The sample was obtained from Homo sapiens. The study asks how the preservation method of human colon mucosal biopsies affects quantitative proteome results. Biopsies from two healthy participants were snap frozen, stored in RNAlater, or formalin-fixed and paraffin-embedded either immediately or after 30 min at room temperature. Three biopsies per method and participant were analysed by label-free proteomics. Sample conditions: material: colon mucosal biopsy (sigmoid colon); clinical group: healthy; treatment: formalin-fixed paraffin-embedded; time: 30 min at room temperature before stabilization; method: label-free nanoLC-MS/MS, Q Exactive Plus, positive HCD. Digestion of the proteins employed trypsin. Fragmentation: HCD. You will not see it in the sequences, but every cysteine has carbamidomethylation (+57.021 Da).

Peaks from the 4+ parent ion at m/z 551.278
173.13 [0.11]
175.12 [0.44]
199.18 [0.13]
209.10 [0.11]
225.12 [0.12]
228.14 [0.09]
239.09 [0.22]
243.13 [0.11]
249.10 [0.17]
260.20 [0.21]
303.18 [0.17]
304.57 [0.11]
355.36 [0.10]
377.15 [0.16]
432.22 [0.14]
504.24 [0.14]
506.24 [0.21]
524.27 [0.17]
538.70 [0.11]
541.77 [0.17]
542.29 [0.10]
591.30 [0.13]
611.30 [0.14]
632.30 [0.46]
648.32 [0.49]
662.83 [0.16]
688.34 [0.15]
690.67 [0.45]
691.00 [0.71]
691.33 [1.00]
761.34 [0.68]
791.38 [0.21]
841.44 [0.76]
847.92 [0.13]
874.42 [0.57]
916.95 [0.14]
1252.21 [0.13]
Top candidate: LQQHIQELEAHLEAEEGAR at M+1
P(correct): 0.85
Competing matches: none
Formula: C93H149N29O33 | Share of listed intensity explained: 37% | Cleavages seen: 12 of 18 | Protein match: Myosin-14 (MYH14, Q7Z406) | Residues: 965-983 | Measured neutral mass: 2201.083 Da (M+1 peak) | Residues whose order the peaks leave open: L1-Q3, Q6-E7, L8-E9, A14-E15, G17-A18
Identified fragments:
175.12: y1
303.18: y3
432.22: y4
632.30: y6
761.34: y7
874.42: y8
506.24: y9²⁺
541.77: y10²⁺
662.83: y12²⁺
791.38: y14²⁺
847.92: y15²⁺
611.30: y16³⁺
225.12: b2-NH3